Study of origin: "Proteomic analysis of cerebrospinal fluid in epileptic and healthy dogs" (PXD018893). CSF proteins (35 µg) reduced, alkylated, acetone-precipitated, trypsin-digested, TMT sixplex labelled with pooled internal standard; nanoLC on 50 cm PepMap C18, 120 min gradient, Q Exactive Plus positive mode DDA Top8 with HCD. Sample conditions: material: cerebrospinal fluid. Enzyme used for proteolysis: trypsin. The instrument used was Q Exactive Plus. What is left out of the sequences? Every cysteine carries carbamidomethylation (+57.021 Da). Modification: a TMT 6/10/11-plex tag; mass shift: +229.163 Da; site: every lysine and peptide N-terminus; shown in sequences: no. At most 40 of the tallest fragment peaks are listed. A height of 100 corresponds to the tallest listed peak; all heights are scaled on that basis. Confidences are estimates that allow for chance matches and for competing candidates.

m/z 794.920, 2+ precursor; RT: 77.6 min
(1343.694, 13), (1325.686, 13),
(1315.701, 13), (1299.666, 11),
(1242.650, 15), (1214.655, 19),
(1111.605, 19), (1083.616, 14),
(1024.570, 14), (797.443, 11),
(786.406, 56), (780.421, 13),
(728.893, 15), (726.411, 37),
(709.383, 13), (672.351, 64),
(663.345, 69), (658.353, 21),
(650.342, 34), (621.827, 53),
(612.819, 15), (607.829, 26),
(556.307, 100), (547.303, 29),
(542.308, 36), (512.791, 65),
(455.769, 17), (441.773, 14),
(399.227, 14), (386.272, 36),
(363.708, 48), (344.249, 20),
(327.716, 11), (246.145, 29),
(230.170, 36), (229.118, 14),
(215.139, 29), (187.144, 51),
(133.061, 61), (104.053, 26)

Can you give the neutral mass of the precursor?
Computed: 1587.825 Da. Method: (m/z − 1.00728) × 2.

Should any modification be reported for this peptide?
Negative.

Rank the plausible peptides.
RPQDALNSMTLN, probability 0.99

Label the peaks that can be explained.
104.053 -> immonium M | 133.061 -> y1+ | 187.144 -> internal TL-CO | 215.139 -> internal TL | 229.118 -> y2-NH3+ | 230.170 -> tag ion | 246.145 -> y2+ | 386.272 -> b1+ | 455.769 -> b6++ | 512.791 -> b7++ | 547.303 -> b8-H2O++ | 556.307 -> b8++ | 612.819 -> b9-H2O++ | 621.827 -> b9++ | 663.345 -> b10-H2O++ | 672.351 -> b10++ | 709.383 -> b4-NH3+ | 726.411 -> b4+ | 728.893 -> b11++ | 780.421 -> b5-NH3+ | 786.406 -> parent-NH3++ | 797.443 -> b5+ | 1024.570 -> b7+ | 1083.616 -> a8+ | 1111.605 -> b8+ | 1214.655 -> a9+ | 1242.650 -> b9+ | 1315.701 -> a10+ | 1325.686 -> b10-H2O+ | 1343.694 -> b10+

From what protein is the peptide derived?
Complement C3 (C3, A0A8C0NYP3), residues 1426 to 1437.

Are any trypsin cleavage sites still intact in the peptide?
Missed cleavages: none.

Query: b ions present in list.
b1, b4, b5, b6, b7, b8, b9, b10 and b11.